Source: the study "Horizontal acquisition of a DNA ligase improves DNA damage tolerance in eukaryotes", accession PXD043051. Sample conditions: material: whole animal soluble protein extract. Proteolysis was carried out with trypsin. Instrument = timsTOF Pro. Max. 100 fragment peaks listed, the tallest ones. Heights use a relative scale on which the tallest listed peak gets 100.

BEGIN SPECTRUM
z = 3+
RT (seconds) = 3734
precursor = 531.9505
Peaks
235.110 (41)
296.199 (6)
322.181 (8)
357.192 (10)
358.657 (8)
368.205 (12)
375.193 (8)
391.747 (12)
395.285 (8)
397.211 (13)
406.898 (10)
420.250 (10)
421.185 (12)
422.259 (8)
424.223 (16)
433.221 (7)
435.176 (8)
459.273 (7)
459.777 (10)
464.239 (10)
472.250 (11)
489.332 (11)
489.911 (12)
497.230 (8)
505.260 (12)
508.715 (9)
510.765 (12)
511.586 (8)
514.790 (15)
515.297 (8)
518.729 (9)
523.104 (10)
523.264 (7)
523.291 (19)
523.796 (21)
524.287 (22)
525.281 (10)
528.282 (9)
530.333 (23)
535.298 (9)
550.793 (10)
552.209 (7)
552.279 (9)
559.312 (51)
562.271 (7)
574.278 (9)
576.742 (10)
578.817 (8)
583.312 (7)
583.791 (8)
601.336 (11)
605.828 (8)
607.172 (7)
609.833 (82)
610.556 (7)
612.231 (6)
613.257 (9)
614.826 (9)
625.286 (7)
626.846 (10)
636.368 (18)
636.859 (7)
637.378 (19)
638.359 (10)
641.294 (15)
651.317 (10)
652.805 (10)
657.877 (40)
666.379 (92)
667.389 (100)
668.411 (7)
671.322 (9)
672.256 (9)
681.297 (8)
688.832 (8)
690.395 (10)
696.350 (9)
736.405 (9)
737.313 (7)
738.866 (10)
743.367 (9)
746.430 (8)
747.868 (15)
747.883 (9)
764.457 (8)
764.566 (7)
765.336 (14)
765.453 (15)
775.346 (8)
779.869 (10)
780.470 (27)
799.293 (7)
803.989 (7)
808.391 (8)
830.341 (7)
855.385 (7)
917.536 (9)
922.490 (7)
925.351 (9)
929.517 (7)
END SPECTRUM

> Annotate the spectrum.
{"667.39": "y5", "666.38": "y11^2", "609.83": "y10^2", "559.31": "y9^2", "235.11": "a2", "657.88": "y11-NH3^2", "780.47": "y6", "530.33": "y4", "523.80": "y8^2", "514.79": "y8-H2O^2", "464.24": "b8^2", "550.79": "y9-NH3^2", "917.54": "y7", "459.27": "y7^2"}

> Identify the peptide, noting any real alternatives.
- DFLTAEHLHELLR [99%]

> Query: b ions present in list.
b8.

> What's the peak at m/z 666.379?
m/z 666.379 = y11^2; the last 11 residues (LTAEHLHELLR), charge 2+.